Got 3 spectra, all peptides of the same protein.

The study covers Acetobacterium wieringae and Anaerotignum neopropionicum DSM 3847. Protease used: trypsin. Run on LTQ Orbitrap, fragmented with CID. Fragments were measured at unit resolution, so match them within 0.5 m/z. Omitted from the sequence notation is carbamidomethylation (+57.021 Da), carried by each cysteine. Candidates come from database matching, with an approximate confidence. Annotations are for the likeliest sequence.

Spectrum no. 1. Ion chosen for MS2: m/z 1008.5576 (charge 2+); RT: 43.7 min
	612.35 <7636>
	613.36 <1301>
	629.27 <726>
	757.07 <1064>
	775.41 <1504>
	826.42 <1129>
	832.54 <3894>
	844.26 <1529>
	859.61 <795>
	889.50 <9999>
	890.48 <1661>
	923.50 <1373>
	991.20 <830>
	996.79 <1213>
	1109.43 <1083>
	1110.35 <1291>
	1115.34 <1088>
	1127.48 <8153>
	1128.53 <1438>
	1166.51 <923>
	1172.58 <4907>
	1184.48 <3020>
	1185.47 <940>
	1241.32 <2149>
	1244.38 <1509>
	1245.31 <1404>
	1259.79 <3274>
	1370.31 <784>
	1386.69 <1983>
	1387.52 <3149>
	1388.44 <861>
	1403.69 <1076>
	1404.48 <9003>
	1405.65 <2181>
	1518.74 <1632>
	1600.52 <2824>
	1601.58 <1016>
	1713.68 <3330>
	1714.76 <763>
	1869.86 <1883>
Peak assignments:
y6 612.35
y7 +Y 775.41
y8 +G 832.54
y9 +G 889.50
y11 +IL 1115.34
y12 +G 1172.58
y13 +S 1259.79
y14 +Q 1387.52
y15 +M 1518.74
y17^2 +QA 859.61
y18^2 +Q 923.50
b6 629.27
b7 +Q 757.07
b8 +S 844.26
b11 +GIL 1127.48
b12 +G 1184.48
b13 +G 1241.32
b14 +Y 1404.48
b16 +PV 1600.52
b17 +L 1713.68
b19 +GV 1869.86
b8-H2O 826.42
b11-H2O 1109.43
b11-NH3 1110.35
b12-H2O 1166.51
b14-H2O 1386.69
y6 isotope 613.36
y9 isotope 890.48
b11 isotope 1128.53
b12 isotope 1185.47
y14 isotope 1388.44
b14 isotope 1405.65
b16 isotope 1601.58
b17 isotope 1714.76
Peptide call: GIQQAMQSGILGGYPVLGVK (99%)

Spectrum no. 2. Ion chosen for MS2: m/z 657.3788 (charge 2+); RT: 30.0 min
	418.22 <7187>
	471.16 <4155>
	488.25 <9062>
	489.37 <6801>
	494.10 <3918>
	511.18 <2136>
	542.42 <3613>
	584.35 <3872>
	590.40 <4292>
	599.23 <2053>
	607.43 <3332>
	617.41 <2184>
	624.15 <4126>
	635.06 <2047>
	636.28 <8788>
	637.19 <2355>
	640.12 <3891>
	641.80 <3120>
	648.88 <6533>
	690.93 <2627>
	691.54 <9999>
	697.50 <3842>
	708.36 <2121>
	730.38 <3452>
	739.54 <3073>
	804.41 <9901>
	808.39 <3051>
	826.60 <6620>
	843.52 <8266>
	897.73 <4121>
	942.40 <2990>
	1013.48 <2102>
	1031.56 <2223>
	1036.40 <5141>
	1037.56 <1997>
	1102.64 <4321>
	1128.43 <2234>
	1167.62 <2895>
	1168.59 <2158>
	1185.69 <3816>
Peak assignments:
y4 488.25
y5 +E 617.41
y6 +L 730.38
y7 +L 843.52
y8 +V 942.40
y9 +A 1013.48
y11 +GD 1185.69
b5 471.16
b6 +L 584.35
b7 +L 697.50
b8 +E 826.60
b11 +PIM 1167.62
Peptide call: KGDAVLLEPIMK (99%)

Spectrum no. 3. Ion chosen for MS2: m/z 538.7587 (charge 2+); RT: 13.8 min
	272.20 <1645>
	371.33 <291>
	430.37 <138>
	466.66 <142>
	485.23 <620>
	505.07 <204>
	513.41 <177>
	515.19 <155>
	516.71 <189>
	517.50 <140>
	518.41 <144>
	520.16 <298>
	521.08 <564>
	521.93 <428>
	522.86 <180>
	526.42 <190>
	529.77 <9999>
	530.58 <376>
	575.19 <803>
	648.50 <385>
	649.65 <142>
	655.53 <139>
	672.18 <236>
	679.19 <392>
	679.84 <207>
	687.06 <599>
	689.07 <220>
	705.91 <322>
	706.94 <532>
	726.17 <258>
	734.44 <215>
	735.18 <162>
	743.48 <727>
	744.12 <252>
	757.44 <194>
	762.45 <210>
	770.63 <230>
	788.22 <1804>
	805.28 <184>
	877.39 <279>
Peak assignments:
y2 +PR 272.20
y3 +V 371.33
y4 +N 485.23
y5 +Y 648.50
y6 +N 762.45
y7 +D 877.39
b5-NH3 575.19
b7-NH3 788.22
precursor-H2O^2 529.77
y5 isotope 649.65
Peptide call: QADNYNVPR (99%)

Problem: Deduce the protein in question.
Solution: Elongation factor G (fusA_2, A0A136WDM1, Anaerotignum neopropionicum).

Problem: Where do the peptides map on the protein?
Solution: QADNYNVPR (123-131), GIQQAMQSGILGGYPVLGVK (546-565), KGDAVLLEPIMK (597-608).

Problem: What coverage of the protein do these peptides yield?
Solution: covered=41; length=694 residues; coverage=6%